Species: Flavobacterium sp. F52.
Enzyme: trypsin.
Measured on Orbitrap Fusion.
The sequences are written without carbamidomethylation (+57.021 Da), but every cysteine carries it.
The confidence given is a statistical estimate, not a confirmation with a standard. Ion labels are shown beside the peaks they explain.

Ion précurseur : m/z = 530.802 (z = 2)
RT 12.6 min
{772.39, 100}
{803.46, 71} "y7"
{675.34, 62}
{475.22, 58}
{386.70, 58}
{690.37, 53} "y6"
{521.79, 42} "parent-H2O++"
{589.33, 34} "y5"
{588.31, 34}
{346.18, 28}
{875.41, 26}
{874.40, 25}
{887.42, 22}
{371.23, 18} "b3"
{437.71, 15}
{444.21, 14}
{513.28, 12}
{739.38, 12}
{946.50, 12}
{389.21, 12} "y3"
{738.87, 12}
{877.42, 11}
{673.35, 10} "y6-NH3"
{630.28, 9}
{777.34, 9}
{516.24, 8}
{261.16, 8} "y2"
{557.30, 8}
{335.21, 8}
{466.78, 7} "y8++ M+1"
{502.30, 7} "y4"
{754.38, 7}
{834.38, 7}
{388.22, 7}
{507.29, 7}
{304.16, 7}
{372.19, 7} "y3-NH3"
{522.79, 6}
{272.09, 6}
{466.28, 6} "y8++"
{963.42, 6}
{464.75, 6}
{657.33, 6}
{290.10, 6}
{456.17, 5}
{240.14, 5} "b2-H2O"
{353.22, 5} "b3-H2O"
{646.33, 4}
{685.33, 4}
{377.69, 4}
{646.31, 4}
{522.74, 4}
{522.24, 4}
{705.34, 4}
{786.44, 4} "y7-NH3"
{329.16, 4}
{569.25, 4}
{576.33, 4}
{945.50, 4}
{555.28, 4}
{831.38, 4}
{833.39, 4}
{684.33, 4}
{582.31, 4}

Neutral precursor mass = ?
Evaluating 2 × (m/z − 1.00728) gives 1059.589 Da.

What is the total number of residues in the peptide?
9 residues long.

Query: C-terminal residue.
Lysine, symbol K.

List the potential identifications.
EKLTSLQNK
Confidence: very high

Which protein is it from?
Branched-chain-amino-acid aminotransferase (NU08_0353, A0A444W5E2, Flavobacterium anhuiense), residues 335 to 343.

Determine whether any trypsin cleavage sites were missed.
Uncut after K2; total 1.

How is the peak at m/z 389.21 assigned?
The peak at m/z 389.21 is y3: the last 3 residues (QNK), charge 1+.

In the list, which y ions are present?
y2, y3, y4, y5, y6, y7 and y8.